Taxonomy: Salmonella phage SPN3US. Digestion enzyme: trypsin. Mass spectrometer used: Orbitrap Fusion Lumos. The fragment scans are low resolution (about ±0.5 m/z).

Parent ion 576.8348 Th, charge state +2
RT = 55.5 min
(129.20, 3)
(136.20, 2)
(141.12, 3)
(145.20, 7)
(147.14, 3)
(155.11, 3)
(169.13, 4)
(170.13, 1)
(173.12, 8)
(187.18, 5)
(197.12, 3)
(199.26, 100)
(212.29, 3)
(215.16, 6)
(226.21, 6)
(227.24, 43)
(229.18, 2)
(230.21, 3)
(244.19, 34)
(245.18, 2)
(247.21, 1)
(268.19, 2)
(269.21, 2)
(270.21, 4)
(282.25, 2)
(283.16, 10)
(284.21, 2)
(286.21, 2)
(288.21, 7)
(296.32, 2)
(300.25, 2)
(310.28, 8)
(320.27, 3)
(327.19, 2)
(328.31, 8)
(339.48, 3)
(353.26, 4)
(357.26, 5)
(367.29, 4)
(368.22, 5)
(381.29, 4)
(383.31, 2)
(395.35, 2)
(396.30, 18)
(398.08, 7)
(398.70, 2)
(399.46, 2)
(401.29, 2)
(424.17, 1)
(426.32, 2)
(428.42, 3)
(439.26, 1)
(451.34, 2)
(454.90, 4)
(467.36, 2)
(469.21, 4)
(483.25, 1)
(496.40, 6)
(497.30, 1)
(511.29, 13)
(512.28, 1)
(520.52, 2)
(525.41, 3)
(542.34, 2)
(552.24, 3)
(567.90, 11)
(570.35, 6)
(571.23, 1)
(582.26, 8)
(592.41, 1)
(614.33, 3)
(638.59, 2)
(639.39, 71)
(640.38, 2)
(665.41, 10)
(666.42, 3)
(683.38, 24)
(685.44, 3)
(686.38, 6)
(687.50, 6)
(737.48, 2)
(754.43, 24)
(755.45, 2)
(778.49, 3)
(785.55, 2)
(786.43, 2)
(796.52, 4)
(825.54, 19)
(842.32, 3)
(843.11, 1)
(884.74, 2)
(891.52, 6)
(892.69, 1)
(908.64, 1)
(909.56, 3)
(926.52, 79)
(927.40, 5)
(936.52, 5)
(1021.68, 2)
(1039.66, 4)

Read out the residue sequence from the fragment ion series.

The 2+ precursor at m/z 576.8348 corresponds to a neutral mass of 1151.655 Da.

For the y series, read from the C-terminus and start from water plus a proton (19.018):
y1 147.14: +128.12 = K/Q
y2 244.19: +97.05 = P
y3 357.26: +113.07 = L/I
y4 428.42: +71.16 = A
y6 639.39: +210.97 = a gap that may be N + P (this step gives no order)
y7 754.43: +115.04 = D
y8 825.54: +71.11 = A
y9 926.52: +100.98 = T
y10 1039.66: +113.14 = L/I
Remaining mass between the last y ion and MH+: 113.00 = L/I

b ladder as read from the N-terminus, with a proton (1.007) as the base:
b2 227.24: +226.23 = a gap that may be E + P, or L/I + L/I (this step gives no order)
b3 328.31: +101.07 = T
b? 796.52: +468.21 = a gap that this step does not resolve
b? 909.56: +113.04 = L/I
From: last b ion; to: whole peptide (MH+ - H2O); difference: 225.09 = a gap that may be K/Q + P (this step gives no order)

That gives LLTAD{210.97}ALP(K/Q); these steps do not settle the rest. L stands for leucine or isoleucine, which have the same mass.

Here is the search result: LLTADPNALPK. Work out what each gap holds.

210.97 = PN (calculated 211.096)
The whole peptide comes to 1151.655 Da, against 1151.655 measured.

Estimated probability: 0.99
Identified fragments: 199.26 [a2], 926.52 [y9], 639.39 [y6], 227.24 [b2], 244.19 [y2], 754.43 [y7], 825.54 [y8], 511.29 [y10-H2O++], 567.90 [precursor-H2O++], 310.28 [b3-H2O], 328.31 [b3], 226.21 [y2-H2O], 891.52 [b9-H2O], 357.26 [y3], 927.40 [y9 iso1], 381.29 [b4-H2O], 1039.66 [y10], 796.52 [b8], 909.56 [b9], 320.27 [y6++], 129.20 [y1-H2O], 147.14 [y1], 778.49 [b8-H2O], 525.41 [y5-NH3], 428.42 [y4], 300.25 [a3], 755.45 [y7 iso1], 640.38 [y6 iso1], 892.69 [b9-H2O iso1]